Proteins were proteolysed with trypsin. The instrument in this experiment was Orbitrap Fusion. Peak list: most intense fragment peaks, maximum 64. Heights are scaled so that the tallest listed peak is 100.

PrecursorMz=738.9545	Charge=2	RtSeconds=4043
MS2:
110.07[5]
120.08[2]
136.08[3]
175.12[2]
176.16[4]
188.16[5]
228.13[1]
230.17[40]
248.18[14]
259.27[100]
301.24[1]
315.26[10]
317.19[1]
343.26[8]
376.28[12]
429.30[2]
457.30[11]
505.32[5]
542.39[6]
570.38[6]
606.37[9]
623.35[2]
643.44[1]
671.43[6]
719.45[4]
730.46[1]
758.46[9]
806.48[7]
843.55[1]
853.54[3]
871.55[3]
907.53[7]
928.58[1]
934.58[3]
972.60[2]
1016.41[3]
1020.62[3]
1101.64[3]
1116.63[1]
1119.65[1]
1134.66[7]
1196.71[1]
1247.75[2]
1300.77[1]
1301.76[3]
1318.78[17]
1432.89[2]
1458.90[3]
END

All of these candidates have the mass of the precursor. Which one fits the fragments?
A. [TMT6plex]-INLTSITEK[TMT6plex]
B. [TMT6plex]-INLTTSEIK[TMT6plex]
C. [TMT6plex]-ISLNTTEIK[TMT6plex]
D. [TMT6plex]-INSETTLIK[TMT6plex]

A, namely [TMT6plex]-INLTSITEK[TMT6plex]. Matched b and y fragment ions: 16 for A, 10 for B, 6 for C and 6 for D.

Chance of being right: 0.99
Annotation:
230.17,intact tag
315.26,a1
343.26,b1
376.28,y1
429.30,a2
457.30,b2
505.32,y2
542.39,a3
570.38,b3
606.37,y3
643.44,a4
671.43,b4
719.45,y4
758.46,b5
806.48,y5
843.55,a6
853.54,b6-18
871.55,b6
907.53,y6
972.60,b7
1020.62,y7
1101.64,b8
1134.66,y8